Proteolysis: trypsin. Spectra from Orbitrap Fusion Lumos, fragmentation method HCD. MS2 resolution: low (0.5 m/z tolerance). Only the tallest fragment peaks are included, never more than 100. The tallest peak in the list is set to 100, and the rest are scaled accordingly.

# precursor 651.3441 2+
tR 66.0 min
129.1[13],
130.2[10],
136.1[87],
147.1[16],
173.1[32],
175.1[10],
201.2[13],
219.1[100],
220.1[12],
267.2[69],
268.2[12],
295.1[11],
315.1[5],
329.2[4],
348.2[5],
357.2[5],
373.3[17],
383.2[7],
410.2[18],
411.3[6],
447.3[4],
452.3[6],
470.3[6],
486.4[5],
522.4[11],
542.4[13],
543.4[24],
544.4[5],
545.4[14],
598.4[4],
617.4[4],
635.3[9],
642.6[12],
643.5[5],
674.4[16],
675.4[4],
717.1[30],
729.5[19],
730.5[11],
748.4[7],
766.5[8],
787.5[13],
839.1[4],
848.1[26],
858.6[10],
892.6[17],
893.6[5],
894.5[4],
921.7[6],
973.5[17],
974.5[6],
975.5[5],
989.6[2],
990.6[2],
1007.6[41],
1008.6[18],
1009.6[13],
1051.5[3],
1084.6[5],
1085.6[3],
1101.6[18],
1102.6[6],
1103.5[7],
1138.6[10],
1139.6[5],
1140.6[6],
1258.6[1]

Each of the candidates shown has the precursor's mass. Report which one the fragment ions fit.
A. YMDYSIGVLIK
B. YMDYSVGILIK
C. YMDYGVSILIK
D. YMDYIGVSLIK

The answer is YMDYSVGILIK, option B.

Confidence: 0.99
Peak labels:
| m/z | ion |
|---|---|
| 147.1 | y1 |
| 373.3 | y3 |
| 486.4 | y4 |
| 543.4 | y5 |
| 729.5 | y7 |
| 892.6 | y8 |
| 1007.6 | y9 |
| 1138.6 | y10 |
| 295.1 | b2 |
| 410.2 | b3 |
| 129.1 | y1-18 |
| 989.6 | y9-18 |
| 267.2 | a2 |
| 411.3 | b3 isotope |
| 544.4 | y5 isotope |
| 730.5 | y7 isotope |
| 893.6 | y8 isotope |
| 1008.6 | y9 isotope |
| 1139.6 | y10 isotope |